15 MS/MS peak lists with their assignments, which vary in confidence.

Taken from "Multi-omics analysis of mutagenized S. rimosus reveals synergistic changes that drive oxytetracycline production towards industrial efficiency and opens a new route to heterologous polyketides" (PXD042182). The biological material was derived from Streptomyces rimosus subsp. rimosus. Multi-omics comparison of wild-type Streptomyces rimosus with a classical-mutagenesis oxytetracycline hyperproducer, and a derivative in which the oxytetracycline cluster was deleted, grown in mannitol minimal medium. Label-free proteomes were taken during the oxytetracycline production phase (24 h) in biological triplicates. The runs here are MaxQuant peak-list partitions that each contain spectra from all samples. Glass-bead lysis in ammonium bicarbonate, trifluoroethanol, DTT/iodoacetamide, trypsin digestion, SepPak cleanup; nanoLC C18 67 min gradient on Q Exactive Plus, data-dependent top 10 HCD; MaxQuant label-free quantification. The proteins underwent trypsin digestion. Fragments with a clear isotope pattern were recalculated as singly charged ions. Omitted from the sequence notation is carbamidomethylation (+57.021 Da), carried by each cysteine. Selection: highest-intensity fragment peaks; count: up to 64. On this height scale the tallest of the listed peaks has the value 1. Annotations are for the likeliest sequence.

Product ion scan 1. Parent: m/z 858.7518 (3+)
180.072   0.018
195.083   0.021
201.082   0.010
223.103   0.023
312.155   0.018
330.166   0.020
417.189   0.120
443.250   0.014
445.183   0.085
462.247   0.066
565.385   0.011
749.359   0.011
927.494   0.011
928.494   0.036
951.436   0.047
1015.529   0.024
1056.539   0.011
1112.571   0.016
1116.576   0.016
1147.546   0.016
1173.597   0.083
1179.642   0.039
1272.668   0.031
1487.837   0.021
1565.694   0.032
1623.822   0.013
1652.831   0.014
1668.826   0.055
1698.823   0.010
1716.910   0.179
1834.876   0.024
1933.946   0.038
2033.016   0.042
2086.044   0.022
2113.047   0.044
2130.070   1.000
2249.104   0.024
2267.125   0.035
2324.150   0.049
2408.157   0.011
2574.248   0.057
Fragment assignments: 417.189: a4, 445.183: b4, 462.247: y3, 565.385: int. PVVLR, 749.359: y6, 951.436: y8, 1056.539: y19-H2O 2+, 1565.694: y14, 1623.822: b15, 1834.876: y16, 1933.946: y17, 2033.016: y18, 2113.047: y19-NH3, 2130.070: y19, 2249.104: y20-H2O, 2267.125: y20, 2324.150: y21, 2574.248: precursor
Sequence: SYGHPVVLRPVSSEDAMTADWTR
Probability correct: 90%
Close rivals: none close
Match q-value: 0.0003

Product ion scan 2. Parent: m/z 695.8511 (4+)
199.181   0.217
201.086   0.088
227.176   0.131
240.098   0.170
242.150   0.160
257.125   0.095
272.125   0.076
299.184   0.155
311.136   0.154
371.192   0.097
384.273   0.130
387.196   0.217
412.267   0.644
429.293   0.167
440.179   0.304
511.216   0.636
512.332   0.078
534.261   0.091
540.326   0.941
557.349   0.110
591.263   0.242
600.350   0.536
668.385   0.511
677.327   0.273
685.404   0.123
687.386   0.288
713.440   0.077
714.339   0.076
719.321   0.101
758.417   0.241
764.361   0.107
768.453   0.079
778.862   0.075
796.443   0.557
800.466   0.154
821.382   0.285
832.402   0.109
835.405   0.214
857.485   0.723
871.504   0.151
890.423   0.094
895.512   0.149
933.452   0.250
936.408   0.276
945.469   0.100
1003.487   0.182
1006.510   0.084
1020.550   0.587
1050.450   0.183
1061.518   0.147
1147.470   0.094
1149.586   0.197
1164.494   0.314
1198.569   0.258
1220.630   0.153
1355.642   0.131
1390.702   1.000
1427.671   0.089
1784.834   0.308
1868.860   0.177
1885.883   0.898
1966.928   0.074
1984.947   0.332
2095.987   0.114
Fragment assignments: 242.150: int. LQ, 257.125: int. QQ, 299.184: b3, 384.273: a4, 412.267: b4, 512.332: a5, 540.326: b5, 591.263: y5, 668.385: b6, 714.339: y12 2+, 719.321: y6, 768.453: a7, 778.862: y13 2+, 796.443: b7, 832.402: y7, 835.405: y14 2+, 895.512: b8, 933.452: y8, 1061.518: y9, 1198.569: y10, 1390.702: precursor 2+, 1427.671: y12, 1784.834: y15, 1868.860: y16-NH3, 1885.883: y16, 1966.928: y17-H2O, 1984.947: y17, 2095.987: y18-NH3
Sequence: RAALQQQVTDLETQHQTLQGEEEK
Probability correct: 99%
Close rivals: none close
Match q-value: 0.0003

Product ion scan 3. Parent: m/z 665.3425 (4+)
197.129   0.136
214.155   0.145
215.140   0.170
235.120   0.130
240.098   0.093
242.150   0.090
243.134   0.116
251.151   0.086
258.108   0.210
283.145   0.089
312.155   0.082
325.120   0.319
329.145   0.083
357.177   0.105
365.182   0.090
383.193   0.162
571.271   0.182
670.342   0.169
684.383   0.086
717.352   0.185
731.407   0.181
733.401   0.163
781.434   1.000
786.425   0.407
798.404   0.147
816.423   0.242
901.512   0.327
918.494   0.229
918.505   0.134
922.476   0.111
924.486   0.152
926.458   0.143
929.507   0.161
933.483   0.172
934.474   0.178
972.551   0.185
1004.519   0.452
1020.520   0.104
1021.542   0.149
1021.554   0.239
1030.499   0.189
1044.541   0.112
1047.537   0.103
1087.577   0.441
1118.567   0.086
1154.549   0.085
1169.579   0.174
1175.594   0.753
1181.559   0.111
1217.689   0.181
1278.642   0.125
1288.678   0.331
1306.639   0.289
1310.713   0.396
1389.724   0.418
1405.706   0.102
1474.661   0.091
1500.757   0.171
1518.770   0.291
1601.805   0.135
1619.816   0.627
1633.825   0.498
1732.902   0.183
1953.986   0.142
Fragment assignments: 214.155: int. QL-CO, 215.140: a2, 235.120: int. HP, 240.098: int. EQ-H2O, 242.150: int. QL, 243.134: b2, 258.108: int. EQ, 329.145: int. QEA, 571.271: b5, 670.342: b6, 684.383: y6, 781.434: y7, 798.404: b7, 918.494: y8, 922.476: y17-NH3 2+, 926.458: b8, 1021.542: b9-H2O, 1044.541: y19 2+, 1047.537: y9, 1118.567: y10, 1175.594: y11, 1288.678: y12, 1389.724: y13, 1500.757: y14-H2O, 1518.770: y14, 1601.805: y15-H2O, 1619.816: y15, 1732.902: y16
Sequence: LEQEAVQQLTETLGAEHPHTLSAR
Probability correct: 99%
Close rivals: none close
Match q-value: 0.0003

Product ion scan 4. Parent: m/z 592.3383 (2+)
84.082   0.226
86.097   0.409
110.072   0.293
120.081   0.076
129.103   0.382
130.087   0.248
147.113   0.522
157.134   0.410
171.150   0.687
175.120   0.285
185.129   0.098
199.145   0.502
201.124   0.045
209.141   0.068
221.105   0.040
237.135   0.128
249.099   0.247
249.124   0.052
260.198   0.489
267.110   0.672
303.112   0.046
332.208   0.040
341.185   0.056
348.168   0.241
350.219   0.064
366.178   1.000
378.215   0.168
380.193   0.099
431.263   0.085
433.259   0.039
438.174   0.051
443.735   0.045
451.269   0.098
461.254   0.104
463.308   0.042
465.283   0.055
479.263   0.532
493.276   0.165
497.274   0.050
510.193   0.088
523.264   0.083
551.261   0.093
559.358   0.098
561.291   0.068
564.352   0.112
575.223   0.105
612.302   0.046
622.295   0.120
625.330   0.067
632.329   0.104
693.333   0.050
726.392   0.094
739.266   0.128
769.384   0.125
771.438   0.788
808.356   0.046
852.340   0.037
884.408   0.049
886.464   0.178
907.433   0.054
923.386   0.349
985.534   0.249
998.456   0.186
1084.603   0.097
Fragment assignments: 84.082: Imm-K-NH3, 129.103: y1-H2O, 130.087: y1-NH3, 147.113: y1, 171.150: a2, 199.145: b2, 341.185: int. PDK, 431.263: y4, 443.735: y8 2+, 497.274: int. PDKGV, 559.358: y5, 625.330: int. PDKGVQ, 771.438: y7, 886.464: y8, 985.534: y9, 1084.603: y10
Sequence: VVVDPDKGVQK
Probability correct: 99%
Close rivals: none close
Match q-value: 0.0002

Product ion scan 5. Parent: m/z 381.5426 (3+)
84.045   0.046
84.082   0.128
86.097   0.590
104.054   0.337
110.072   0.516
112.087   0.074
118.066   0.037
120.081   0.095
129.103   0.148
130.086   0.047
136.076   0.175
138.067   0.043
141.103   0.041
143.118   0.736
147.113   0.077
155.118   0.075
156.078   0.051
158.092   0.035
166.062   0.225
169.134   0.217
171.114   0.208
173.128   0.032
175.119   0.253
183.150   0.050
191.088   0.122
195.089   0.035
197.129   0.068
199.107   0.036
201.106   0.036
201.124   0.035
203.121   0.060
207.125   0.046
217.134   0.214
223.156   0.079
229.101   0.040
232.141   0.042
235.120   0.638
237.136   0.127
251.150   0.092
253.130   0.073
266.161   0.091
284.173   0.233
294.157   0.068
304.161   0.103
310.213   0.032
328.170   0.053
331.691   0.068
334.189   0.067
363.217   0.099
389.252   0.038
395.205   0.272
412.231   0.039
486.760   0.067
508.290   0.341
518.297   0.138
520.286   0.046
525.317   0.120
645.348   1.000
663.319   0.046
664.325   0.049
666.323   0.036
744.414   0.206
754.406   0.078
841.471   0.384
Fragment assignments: 86.097: Imm-L/I, 104.054: Imm-M, 110.072: Imm-H, 112.087: Imm-R-NH3, 136.076: Imm-Y, 143.118: a2, 158.092: y1-NH3, 169.134: int. PV-CO, 171.114: b2, 175.119: y1, 197.129: int. PV, 201.106: int. MP-CO, 223.156: int. HI-CO, 229.101: int. MP, 232.141: y2, 237.136: int. VH, 251.150: int. HI, 328.170: int. VMP, 334.189: int. PVH, 395.205: y3, 486.760: y8 2+, 508.290: y4, 645.348: y5, 744.414: y6, 841.471: y7
Sequence: AVMPVHIYGR
Probability correct: 99%
Close rivals: none close
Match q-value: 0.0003

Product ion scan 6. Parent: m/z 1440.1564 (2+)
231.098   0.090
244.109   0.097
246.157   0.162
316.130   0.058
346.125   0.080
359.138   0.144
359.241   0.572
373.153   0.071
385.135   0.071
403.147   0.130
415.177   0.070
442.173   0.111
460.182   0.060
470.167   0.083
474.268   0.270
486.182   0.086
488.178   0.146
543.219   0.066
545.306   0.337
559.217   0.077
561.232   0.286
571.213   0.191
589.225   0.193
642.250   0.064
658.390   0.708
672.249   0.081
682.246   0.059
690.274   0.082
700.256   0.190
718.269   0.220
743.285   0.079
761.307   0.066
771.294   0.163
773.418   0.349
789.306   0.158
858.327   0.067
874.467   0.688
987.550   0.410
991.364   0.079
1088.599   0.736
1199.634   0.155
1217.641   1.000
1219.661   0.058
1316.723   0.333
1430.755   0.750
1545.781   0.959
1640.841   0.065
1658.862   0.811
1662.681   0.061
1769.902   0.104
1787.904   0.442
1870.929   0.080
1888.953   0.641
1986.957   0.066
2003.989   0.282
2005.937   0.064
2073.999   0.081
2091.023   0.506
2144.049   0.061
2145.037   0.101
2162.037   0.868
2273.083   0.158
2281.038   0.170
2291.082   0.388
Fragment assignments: 231.098: b2, 244.109: int. GW, 246.157: y2, 316.130: int. WE, 346.125: b3, 359.138: int. DGW, 359.241: y3, 373.153: int. GWE, 385.135: b4-H2O, 403.147: b4, 474.268: y4, 488.178: int. EDGW, 545.306: y5, 561.232: a5, 571.213: b5-H2O, 589.225: b5, 658.390: y6, 690.274: a6, 700.256: b6-H2O, 718.269: b6, 761.307: a7, 771.294: b7-H2O, 773.418: y7, 789.306: b7, 858.327: b8-H2O, 874.467: y8, 987.550: y9, 991.364: b9, 1088.599: y10, 1199.634: y11-H2O, 1217.641: y11, 1430.755: y13, 1545.781: y14, 1640.841: y15-H2O, 1658.862: y15, 1662.681: b15, 1769.902: y16-H2O, 1787.904: y16, 1870.929: y17-H2O, 1888.953: y17, 1986.957: y18-NH3, 2003.989: y18, 2073.999: y19-NH3, 2091.023: y19, 2144.049: y20-H2O, 2145.037: y20-NH3, 2162.037: y20, 2273.083: y21-H2O, 2291.082: y21
Sequence: TEDGWEASDTELDNVETLTDLADLAR
Probability correct: 99%
Close rivals: none close
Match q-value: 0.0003

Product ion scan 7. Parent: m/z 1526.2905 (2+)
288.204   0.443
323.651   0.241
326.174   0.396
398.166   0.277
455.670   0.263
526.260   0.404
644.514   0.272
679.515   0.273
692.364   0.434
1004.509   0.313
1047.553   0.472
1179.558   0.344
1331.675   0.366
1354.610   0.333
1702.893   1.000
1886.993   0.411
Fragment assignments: 288.204: y2, 692.364: y6, 1047.553: y9, 1331.675: b13-H2O, 1702.893: y16, 1886.993: y18
Sequence: TNPGVTATFFEALSNAGVNIELISTSEIR
Probability correct: 60%
Close rivals: none close

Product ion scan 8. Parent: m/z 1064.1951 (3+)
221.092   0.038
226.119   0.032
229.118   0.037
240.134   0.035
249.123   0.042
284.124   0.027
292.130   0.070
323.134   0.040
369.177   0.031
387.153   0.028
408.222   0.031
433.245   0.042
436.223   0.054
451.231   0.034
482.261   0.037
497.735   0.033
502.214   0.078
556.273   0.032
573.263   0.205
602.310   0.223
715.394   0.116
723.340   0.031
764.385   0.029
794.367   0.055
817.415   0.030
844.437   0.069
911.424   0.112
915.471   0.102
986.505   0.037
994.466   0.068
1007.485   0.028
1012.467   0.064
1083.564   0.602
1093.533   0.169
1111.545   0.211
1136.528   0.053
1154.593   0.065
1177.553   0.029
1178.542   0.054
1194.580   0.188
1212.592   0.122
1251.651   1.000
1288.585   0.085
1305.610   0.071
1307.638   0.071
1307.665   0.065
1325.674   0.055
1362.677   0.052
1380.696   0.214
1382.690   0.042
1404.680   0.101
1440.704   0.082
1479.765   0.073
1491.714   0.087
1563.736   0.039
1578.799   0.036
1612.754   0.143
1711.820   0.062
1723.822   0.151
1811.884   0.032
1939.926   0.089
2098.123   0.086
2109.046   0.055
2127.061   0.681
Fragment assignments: 226.119: b4 2+, 229.118: int. ID, 240.134: int. APA, 249.123: int. TF, 369.177: int. PAAE, 387.153: int. DGDV, 408.222: int. PAPAA, 451.231: b4, 482.261: int. PAAEL, 497.735: b9-H2O 2+, 556.273: b10 2+, 602.310: y5, 715.394: y6, 844.437: y7, 911.424: b8, 915.471: y8, 986.505: y9, 994.466: b9-H2O, 1012.467: b9, 1083.564: y10, 1093.533: b10-H2O, 1111.545: b10, 1154.593: y11, 1194.580: b11-H2O, 1212.592: b11, 1251.651: y12, 1307.665: b12-H2O, 1325.674: b12, 1362.677: y13-H2O, 1380.696: y13, 1440.704: b13, 1479.765: y14, 1612.754: b15, 1711.820: b16, 1939.926: b18
Sequence: VHVDPDTFTVTIDGDVVEPAPAAELPMAQR
Probability correct: 99%
Close rivals: none close
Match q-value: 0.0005

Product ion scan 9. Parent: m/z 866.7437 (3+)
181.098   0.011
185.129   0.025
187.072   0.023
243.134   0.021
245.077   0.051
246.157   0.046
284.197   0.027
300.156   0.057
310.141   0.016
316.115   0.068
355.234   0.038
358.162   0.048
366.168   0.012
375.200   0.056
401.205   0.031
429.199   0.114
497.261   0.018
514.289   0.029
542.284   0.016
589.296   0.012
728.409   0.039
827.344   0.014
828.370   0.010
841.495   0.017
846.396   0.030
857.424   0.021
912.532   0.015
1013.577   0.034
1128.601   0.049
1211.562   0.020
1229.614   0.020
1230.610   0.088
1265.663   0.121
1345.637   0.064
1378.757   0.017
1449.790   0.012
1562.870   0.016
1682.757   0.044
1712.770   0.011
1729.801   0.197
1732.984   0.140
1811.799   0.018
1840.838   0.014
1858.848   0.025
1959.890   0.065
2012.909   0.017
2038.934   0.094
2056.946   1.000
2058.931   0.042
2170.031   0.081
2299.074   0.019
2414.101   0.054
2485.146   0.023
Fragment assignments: 185.129: b2, 187.072: int. AD, 243.134: int. EL, 245.077: int. DE, 246.157: y2, 300.156: b3, 316.115: int. ADE, 358.162: int. DEL, 375.200: y3, 401.205: a4, 429.199: b4, 514.289: a5, 542.284: b5, 589.296: y5, 846.396: y7, 1230.610: y10, 1345.637: y11, 1712.770: y15-NH3, 1729.801: y15, 1840.838: y16-H2O, 1858.848: y16, 1959.890: y17, 2038.934: y18-H2O, 2056.946: y18, 2170.031: y19, 2299.074: y20, 2414.101: y21, 2485.146: y22
Sequence: IADELPTEPTADDLRDQEVDEAR
Probability correct: 99%
Close rivals: none close
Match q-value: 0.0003

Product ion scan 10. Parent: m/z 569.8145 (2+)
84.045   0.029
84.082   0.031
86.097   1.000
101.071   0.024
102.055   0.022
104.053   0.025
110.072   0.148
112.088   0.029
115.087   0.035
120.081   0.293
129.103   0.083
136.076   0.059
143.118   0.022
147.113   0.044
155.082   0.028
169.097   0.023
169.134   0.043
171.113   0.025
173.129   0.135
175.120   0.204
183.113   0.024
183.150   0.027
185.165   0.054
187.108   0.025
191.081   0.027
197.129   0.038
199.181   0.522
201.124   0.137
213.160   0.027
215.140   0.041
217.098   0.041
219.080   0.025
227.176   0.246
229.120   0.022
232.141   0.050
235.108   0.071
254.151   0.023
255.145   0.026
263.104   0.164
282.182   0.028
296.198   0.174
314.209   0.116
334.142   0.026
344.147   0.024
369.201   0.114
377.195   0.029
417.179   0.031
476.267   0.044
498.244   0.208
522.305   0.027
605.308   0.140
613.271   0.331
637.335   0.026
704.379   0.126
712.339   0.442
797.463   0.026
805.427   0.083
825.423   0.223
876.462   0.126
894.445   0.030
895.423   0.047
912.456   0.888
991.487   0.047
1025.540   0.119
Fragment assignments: 86.097: Imm-L/I, 110.072: Imm-H, 112.088: Imm-R-NH3, 173.129: a2, 175.120: y1, 183.113: b2-H2O, 201.124: b2, 605.308: b6-H2O, 1025.540: y9
Sequence: LSDVHAIDLR
Probability correct: 45%
Close rivals: none close

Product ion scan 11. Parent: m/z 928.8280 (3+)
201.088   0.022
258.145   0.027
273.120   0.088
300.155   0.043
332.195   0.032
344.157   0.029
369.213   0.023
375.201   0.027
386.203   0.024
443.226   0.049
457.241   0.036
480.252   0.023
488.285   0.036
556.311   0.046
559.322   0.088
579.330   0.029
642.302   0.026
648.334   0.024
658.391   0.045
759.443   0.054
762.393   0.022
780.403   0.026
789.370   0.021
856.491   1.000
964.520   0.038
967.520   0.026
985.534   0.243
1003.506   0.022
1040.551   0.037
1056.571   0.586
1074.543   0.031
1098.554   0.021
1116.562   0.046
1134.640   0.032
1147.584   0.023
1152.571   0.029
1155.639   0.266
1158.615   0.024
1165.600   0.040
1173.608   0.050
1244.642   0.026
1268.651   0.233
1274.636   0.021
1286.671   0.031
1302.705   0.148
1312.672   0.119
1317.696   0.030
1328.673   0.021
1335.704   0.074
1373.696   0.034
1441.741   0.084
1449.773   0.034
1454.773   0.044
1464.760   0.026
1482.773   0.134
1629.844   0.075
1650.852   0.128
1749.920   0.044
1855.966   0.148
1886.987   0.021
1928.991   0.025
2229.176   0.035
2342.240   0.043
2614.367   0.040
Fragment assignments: 201.088: int. AE, 258.145: b3, 273.120: int. SGQ, 300.155: int. VAE, 369.213: int. PTVA, 375.201: y3, 386.203: int. SGQI, 443.226: b5, 488.285: y4, 556.311: b6, 559.322: y5, 658.391: y6, 759.443: y7, 856.491: y8, 967.520: y9-H2O, 985.534: y9, 1056.571: y10, 1155.639: y11, 1302.705: y12, 1317.696: b14-H2O, 1335.704: b14, 1449.773: y13, 1454.773: a15, 1464.760: b15-H2O, 1482.773: b15, 1629.844: b16, 1650.852: y15, 1749.920: y16, 1886.987: y17, 1928.991: b19, 2229.176: y21, 2342.240: y22, 2614.367: y25
Sequence: AVSGQIATLGHVSNFFVAEPTVALAER
Probability correct: 99%
Close rivals: none close
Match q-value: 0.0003

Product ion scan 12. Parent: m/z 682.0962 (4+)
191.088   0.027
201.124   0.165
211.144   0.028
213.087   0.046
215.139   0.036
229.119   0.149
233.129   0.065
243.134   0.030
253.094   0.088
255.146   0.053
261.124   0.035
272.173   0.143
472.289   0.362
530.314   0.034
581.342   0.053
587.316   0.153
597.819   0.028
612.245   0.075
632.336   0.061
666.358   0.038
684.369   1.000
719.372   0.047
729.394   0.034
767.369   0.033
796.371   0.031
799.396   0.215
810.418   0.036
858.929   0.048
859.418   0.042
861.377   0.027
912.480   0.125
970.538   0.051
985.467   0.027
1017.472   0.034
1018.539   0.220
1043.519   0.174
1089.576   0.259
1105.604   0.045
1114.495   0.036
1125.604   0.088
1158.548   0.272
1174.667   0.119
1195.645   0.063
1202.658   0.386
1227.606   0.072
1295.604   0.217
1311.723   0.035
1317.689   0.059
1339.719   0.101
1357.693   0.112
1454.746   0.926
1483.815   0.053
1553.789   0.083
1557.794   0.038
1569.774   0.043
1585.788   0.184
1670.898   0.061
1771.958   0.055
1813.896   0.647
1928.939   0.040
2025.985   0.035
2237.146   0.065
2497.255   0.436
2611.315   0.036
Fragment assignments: 201.124: a2, 211.144: int. PL, 213.087: int. DP, 229.119: b2, 233.129: int. PY-CO, 253.094: int. HD, 255.146: y2-NH3, 261.124: int. PY, 272.173: y2, 472.289: y4, 587.316: y5, 666.358: y6-H2O, 684.369: y6, 799.396: y7, 912.480: y8, 1043.519: y9, 1158.548: y10, 1227.606: b21 2+, 1295.604: y11, 1317.689: b11, 1813.896: b15, 2237.146: y19, 2497.255: y21
Sequence: IDPYLRPLYDALHDMLDPDSIPR
Probability correct: 98%
Close rivals: none close
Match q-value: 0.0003

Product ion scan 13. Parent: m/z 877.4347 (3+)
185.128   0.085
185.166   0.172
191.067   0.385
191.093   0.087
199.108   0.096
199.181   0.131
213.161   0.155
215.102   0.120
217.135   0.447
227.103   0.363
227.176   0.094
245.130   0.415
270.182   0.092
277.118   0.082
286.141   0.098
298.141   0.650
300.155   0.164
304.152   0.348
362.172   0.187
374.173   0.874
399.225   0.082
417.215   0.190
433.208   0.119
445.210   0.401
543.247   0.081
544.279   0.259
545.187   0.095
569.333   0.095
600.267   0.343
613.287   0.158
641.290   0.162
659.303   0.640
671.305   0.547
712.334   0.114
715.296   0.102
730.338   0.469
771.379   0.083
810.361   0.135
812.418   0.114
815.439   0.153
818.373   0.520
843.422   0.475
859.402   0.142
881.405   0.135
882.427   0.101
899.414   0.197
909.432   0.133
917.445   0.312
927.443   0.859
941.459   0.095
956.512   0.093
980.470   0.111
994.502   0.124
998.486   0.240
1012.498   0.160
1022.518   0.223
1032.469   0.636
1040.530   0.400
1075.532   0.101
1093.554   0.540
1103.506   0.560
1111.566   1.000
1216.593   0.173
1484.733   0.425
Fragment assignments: 185.166: a2, 191.067: y2, 213.161: b2, 270.182: b3, 286.141: y3-H2O, 298.141: int. PEA, 300.155: int. LGE, 304.152: y3, 362.172: int. FVD, 374.173: int. PFE, 399.225: y4-H2O, 433.208: int. AFVD, 445.210: int. APFE, 544.279: int. PEAFV, 569.333: b6, 600.267: int. PFEPE, 659.303: int. PEAFVD, 671.305: int. PFEPEA, 812.418: b9, 909.432: b10-H2O, 927.443: b10, 1022.518: b11-H2O, 1040.530: b11, 1093.554: b12-H2O, 1111.566: b12, 1484.733: b15
Sequence: LVGLGEGADDLAPFEPEAFVDALIGD
Probability correct: 90%
Close rivals: none close
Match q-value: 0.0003

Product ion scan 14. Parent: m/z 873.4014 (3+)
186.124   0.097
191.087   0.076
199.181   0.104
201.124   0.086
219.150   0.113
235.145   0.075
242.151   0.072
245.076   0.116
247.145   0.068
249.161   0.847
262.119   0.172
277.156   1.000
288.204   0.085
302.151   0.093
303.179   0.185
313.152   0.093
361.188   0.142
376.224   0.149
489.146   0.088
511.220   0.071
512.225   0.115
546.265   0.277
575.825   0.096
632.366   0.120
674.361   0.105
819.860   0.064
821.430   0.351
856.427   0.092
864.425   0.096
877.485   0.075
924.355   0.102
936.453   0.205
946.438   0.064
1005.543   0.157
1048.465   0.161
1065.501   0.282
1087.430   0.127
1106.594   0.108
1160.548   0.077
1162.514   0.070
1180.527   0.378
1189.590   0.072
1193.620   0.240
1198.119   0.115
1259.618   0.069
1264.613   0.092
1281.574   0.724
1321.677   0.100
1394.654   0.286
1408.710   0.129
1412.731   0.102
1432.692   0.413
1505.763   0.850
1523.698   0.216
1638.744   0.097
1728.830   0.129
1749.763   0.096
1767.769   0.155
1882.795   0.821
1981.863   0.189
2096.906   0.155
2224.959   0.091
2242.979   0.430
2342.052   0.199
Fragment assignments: 302.151: b6 2+, 1048.465: b23 2+, 1264.613: y13, 1432.692: y15
Sequence: [Gln->pyro-Glu]-QPVGTHPPSMNGPAPSGPGTGTSQYGR
Probability correct: 60%
Close rivals: none close

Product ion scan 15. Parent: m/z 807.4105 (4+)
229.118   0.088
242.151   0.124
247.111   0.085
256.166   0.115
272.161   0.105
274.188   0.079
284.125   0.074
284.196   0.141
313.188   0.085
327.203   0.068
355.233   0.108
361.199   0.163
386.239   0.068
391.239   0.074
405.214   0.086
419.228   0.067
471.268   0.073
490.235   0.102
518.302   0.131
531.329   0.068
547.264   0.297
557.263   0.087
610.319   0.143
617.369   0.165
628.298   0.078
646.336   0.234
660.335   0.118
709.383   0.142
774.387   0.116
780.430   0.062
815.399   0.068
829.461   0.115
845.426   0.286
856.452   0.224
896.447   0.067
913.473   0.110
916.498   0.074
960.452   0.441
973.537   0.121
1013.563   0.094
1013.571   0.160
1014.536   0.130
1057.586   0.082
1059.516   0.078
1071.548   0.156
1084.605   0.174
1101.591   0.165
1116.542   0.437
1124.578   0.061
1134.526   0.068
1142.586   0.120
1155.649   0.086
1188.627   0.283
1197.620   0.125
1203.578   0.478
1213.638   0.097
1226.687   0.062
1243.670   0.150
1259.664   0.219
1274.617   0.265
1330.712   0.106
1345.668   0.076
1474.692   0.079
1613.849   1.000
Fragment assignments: 229.118: int. DL, 242.151: int. AAV, 256.166: b3, 313.188: int. AAAV, 327.203: int. LAAA, 361.199: y2, 405.214: int. AAYV, 419.228: b4, 490.235: y3, 518.302: b5, 547.264: y4, 617.369: b6, 646.336: y5, 774.387: y6, 829.461: b8, 845.426: y7, 960.452: y8, 1013.563: b10, 1059.516: y9, 1084.605: b11, 1116.542: y10, 1155.649: b12, 1203.578: y11, 1226.687: b13, 1274.617: y12, 1345.668: y13, 1474.692: y14
Sequence: LAAYVVPDLAAAAVAGAVEEAASGVDAQVGEWR
Probability correct: 90%
Close rivals: none close
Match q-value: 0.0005